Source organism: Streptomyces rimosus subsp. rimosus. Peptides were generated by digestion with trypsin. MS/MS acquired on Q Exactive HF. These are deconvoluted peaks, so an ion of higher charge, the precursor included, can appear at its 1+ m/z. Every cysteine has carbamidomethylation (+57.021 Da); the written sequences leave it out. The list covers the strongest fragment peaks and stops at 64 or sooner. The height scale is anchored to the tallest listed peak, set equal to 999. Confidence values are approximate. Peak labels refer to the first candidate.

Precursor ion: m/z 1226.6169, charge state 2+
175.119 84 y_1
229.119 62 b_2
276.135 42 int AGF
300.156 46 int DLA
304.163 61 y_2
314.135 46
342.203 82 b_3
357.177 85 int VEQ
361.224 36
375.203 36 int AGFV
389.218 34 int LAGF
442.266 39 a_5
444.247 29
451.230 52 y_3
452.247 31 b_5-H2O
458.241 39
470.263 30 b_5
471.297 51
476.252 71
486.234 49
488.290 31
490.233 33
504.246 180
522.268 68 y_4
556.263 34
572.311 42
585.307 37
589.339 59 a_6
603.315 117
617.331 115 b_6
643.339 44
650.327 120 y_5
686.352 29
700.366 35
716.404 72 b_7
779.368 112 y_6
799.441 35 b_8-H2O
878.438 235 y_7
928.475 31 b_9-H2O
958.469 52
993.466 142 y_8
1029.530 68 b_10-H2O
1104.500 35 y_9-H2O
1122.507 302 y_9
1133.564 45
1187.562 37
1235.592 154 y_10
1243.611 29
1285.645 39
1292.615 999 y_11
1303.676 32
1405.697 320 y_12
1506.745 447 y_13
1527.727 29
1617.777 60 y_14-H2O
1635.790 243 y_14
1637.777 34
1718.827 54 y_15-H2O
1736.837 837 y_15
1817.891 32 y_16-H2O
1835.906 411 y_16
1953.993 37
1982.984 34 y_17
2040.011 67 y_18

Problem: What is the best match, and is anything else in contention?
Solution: IDLAGFVTETIGIEDVEQAFER
Posterior probability: 99%
Other possibilities: none

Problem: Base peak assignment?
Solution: The identity of the m/z 1292.615 peak is y_11: the last 11 residues (GIEDVEQAFER), charge 1+.

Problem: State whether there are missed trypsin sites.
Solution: There are none.

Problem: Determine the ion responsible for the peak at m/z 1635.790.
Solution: You are looking at y_14 at m/z 1635.790, which corresponds to the last 14 residues (ETIGIEDVEQAFER), charge 1+.